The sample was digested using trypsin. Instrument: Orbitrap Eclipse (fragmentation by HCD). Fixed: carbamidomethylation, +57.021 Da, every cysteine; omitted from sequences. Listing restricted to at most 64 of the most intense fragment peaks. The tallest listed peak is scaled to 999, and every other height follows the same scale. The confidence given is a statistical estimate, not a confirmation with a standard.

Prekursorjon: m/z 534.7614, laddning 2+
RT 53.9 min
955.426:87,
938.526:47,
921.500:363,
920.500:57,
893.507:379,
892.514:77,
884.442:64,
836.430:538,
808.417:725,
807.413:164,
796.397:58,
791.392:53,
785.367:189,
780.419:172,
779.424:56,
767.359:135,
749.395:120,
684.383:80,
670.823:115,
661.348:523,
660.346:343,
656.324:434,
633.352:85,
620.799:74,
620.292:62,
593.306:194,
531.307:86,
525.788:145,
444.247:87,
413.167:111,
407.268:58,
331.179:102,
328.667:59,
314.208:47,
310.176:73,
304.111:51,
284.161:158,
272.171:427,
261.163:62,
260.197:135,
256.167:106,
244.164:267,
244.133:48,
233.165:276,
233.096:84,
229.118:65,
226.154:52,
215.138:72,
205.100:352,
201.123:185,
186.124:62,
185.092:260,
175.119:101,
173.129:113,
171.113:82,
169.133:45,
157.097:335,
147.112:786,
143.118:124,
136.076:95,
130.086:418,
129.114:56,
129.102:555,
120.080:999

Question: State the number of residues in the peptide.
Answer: 10 residues.

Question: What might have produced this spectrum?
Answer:
1) [Acetyl]-AAVEPDAEPK (confidence 0.99)

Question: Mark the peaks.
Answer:
y(1)-H2O	129.102
y(1)-NH3	130.086
y(1)	147.112
a(2)	157.097
b(2)	185.092
y(2)-H2O	226.154
y(2)	244.164
a(3)	256.167
b(3)	284.161
y(6)^2+	328.667
int. EPDA	413.167
y(4)	444.247
y(6)	656.324
y(7)-H2O	767.359
y(7)	785.367
y(8)	884.442
Further peaks fit a co-eluting peptide: RVFQEFIK/2 at m/z 533.80, with y(2) 260.197, y(3) 407.268, b(4) 531.307, b(5) 660.346, b(6) 807.413, b(7) 920.500